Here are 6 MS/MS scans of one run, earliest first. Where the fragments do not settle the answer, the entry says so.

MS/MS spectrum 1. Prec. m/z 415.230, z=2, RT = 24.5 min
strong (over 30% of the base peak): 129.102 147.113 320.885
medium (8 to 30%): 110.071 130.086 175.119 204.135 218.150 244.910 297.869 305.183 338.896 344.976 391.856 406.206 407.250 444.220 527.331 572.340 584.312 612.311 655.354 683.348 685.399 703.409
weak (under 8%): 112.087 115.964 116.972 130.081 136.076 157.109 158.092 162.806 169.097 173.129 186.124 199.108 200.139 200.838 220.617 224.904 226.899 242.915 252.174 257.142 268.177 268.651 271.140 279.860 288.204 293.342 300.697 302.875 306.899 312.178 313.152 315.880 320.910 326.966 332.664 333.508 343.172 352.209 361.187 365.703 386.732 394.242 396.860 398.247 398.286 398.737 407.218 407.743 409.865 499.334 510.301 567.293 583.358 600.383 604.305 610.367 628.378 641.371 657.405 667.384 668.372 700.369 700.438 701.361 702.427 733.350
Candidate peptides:
- REGTPAAK - 0.55
- another sequence or form - 0.45
Neutral mass: 828.445 Da
Assignments: {"imm. R-NH3": 112.087, "y1-H2O": 129.102, "y1-NH3": 130.086, "y1": 147.113, "y2-H2O": 200.139, "y2": 218.150, "b5++": 271.140, "b3": 343.172, "b4": 444.220, "a6": 584.312, "b6": 612.311, "a7": 655.354, "b7": 683.348}

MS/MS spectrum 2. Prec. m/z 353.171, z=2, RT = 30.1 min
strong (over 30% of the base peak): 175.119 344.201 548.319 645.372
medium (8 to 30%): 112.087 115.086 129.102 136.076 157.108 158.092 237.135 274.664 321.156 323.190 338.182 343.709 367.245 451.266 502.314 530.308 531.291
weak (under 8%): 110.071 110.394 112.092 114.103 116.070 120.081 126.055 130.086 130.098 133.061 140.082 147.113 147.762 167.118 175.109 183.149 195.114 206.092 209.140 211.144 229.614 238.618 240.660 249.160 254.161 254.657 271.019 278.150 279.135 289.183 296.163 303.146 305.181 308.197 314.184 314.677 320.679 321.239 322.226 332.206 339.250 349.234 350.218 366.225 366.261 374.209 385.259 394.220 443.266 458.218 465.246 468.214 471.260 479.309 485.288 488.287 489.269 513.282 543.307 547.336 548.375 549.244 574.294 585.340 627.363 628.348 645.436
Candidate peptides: unidentified
Neutral mass: 704.327 Da

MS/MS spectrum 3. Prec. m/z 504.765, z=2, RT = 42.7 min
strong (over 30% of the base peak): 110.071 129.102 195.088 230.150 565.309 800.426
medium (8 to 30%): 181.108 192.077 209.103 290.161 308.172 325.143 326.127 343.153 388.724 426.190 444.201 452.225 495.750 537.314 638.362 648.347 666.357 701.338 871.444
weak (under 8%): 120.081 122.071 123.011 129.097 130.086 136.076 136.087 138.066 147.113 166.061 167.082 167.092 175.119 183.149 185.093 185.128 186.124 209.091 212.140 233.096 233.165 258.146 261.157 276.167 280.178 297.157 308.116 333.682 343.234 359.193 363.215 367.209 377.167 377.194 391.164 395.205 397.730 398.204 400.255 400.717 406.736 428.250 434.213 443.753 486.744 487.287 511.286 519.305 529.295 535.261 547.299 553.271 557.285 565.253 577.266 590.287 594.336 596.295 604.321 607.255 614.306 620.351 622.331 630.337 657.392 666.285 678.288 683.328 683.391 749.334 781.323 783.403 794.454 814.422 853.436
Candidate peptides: no peptide assigned
Neutral mass: 1007.515 Da

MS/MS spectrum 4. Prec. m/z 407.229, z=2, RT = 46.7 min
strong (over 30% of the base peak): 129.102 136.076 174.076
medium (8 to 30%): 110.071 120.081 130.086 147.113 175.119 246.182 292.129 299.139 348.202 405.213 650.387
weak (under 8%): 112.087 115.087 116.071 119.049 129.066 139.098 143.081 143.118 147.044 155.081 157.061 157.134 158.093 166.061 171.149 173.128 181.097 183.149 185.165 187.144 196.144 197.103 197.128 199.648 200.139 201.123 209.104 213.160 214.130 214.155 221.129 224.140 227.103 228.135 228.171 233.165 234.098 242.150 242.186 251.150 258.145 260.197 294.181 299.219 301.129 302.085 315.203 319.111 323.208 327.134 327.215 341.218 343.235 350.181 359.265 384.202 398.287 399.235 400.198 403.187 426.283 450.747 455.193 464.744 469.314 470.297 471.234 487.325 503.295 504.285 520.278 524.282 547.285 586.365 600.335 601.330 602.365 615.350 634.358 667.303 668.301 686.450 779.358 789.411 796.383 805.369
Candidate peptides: not identified
Neutral mass: 812.443 Da

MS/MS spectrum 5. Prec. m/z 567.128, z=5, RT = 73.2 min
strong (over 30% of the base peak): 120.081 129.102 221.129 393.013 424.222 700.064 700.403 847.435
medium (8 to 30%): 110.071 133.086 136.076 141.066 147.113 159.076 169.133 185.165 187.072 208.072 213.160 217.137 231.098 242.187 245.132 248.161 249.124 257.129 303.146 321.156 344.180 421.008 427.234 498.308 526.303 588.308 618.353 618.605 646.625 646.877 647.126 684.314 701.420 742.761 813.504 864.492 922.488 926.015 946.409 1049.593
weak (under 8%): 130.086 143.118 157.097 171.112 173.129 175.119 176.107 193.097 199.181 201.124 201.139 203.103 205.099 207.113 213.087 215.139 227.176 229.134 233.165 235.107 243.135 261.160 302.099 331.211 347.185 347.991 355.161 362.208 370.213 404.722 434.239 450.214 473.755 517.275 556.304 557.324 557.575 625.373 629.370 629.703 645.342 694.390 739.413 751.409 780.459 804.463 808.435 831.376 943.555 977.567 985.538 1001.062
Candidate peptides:
- TFIMLKPDAVQRGLVGQIIARFETK - 0.90
Neutral mass: 2830.604 Da
Assignments: {"imm. F": 120.081, "y1-H2O": 129.102, "y1-NH3": 130.086, "y1": 147.113, "a2": 221.129, "y2": 248.161, "b2": 249.124, "b3": 362.208, "b8++": 473.755, "b15+++": 557.324, "y17+++": 629.370, "y17+++ isotope": 629.703, "y19+++": 700.064, "y19+++ isotope": 700.403, "y20+++": 742.761, "y6": 751.409, "y21+++": 780.459, "y7": 864.492, "y17++": 943.555, "y8": 977.567, "y18++": 1001.062, "y19++": 1049.593}

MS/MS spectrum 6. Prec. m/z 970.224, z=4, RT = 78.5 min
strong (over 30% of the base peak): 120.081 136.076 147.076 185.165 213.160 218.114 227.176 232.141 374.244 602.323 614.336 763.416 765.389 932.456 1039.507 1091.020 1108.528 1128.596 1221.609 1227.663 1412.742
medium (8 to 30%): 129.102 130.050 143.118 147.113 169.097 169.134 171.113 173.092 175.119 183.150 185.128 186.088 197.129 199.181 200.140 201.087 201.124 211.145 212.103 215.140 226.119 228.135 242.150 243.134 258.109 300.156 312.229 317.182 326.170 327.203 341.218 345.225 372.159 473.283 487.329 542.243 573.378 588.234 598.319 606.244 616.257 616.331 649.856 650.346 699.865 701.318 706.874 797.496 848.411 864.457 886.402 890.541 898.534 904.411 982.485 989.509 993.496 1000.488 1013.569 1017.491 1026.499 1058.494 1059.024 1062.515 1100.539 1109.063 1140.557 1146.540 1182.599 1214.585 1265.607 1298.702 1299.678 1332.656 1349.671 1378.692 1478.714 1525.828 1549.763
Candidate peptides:
- TGGSSLLPC[Carbamidomethyl]QGVFFFVGM[Oxidation]IPATEFLQNSGIEMDRR - 0.90
Neutral mass: 3876.867 Da
Assignments: {"imm. F": 120.081, "y1": 175.119, "b7-H2O": 598.319, "b7": 616.331, "y14++": 848.411, "y16++": 932.456, "b11": 1058.494, "y19-CH4SO++": 1059.024, "y18++": 1062.515, "y19++": 1091.020, "y20++": 1140.557, "y32+++": 1221.609}

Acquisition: Proteolysis: trypsin. Spectra from Orbitrap Exploris 480, fragmentation method HCD.